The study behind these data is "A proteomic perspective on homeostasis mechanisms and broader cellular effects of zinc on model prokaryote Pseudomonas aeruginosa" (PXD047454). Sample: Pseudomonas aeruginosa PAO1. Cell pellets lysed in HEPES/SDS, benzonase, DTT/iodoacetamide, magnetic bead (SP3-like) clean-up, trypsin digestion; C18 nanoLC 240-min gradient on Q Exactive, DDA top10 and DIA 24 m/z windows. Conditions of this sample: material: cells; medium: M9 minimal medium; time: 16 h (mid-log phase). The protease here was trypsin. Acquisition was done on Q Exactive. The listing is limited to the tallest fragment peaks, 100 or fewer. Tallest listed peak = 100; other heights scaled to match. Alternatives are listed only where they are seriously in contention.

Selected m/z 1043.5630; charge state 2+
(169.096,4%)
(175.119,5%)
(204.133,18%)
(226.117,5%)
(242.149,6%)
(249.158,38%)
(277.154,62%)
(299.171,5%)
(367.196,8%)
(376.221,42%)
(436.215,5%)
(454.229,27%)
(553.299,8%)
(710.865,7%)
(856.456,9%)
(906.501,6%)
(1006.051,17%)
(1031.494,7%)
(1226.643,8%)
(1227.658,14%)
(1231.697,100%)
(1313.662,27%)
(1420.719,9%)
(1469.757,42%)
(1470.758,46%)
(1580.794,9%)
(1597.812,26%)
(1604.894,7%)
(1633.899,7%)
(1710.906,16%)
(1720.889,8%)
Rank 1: YLVLQGVSPAQLELVSYGK with a sodium ion in place of a proton (+21.982 Da) (unlocalised)
Confidence: 90%
Species: Pseudomonas aeruginosa
Assignments:
169.096 → internal PA
204.133 → y2
242.149 → internal LQ
249.158 → a2
277.154 → b2
299.171 → internal LQG
367.196 → y3
376.221 → b3
436.215 → y4-18
454.229 → y4
553.299 → y5
1226.643 → y11
1313.662 → y12
1469.757 → y14
1470.758 → y14 isotope
1580.794 → y15-17
1597.812 → y15
1710.906 → y16